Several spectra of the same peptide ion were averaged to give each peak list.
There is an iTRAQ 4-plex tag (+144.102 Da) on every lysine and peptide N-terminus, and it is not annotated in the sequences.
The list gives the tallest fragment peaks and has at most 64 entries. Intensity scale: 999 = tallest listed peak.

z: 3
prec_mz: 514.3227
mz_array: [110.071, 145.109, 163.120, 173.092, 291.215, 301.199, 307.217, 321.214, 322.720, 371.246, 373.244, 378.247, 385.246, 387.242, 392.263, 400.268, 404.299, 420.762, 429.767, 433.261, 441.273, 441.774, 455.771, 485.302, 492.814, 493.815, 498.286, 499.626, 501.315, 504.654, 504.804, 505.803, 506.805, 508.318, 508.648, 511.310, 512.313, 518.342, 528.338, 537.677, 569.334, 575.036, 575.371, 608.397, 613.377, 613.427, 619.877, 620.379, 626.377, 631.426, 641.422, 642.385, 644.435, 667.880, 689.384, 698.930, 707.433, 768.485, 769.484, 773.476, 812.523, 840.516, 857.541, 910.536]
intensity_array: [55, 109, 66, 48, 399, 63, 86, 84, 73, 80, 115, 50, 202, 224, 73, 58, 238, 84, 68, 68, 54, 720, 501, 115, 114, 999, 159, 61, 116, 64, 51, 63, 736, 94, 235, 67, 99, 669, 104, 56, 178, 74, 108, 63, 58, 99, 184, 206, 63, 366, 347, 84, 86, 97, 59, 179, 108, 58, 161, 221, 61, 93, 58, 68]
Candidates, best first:
1) LKNEHINIK, 99%
Backbone bonds with an ion: 7 of 8
Ion assignments: immonium H 110.071; intact tag 145.109; y1 291.215; b3^2 322.720; b4^2 387.242; y2 404.299; b5^2 455.771; y3-NH3 501.315; parent-H2O^3 508.318; parent-NH3^3 508.648; b6^2 512.313; y3 518.342; b7^2 569.334; y4 631.426; y8^2 642.385; b3 644.435; y5 768.485; b4 773.476; b5 910.536

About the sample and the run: The origin of the sample is Plasmodium falciparum. Fragmentation method: HCD.